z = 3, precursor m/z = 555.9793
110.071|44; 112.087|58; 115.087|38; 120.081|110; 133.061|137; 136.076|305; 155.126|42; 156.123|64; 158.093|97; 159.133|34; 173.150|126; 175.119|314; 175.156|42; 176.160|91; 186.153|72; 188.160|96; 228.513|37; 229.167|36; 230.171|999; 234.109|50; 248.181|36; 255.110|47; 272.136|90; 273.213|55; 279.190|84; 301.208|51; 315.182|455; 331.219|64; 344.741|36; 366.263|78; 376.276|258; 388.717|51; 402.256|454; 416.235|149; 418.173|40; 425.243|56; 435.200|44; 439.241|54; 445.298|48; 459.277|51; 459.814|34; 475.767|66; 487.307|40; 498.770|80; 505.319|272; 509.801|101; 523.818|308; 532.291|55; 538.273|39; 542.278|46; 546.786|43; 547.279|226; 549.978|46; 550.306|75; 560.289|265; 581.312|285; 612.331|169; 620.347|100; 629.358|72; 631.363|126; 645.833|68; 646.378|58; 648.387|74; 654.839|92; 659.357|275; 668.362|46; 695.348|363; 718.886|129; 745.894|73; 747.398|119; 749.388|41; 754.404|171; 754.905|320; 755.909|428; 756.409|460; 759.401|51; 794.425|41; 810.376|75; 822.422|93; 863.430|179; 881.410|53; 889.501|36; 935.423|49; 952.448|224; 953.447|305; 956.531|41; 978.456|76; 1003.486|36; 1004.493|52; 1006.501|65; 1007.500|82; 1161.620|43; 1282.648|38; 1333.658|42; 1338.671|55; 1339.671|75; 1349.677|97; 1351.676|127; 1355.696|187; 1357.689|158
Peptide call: [TMT6plex]-TK[TMT6plex]DNEDEK[TMT6plex]
Reliability: 99%
Not ruled out: -
PTMs: a TMT 6/10/11-plex tag on the N-terminus, a TMT 6/10/11-plex tag on K2 and a TMT 6/10/11-plex tag on K8
Monoisotopic mass: 1664.9190 Da
Share of listed intensity explained: 27%
Bonds covered: 7 of 7
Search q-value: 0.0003
Protein match: Nucleolar protein 13 (NOP13, P53883)
Neutral mass: 1664.916 Da
Residues the ladder does not order: none
Peak annotations: 230.17 (cleaved tag); 402.26 (b3 2+); 581.31 (b6 2+); 659.36 (y7-H2O 2+); 505.32 (y2); 376.28 (y1); 863.43 (y5); 620.35 (y3); 978.46 (y6); 550.31 (precursor-NH3 3+); 645.83 (b7 2+); 331.22 (b1); 459.28 (b4 2+); 668.36 (y7 2+); 549.98 (precursor-H2O 3+); 1161.62 (b6); 749.39 (y4); 487.31 (y2-H2O); 344.74 (b2 2+)

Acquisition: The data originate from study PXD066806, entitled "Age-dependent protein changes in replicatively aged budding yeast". Origin (species): Saccharomyces cerevisiae. Experimental condition: strain: BY4743 (diploid); material: isolated nuclei. Cleaved with trypsin. The mass spectrometer was Q Exactive.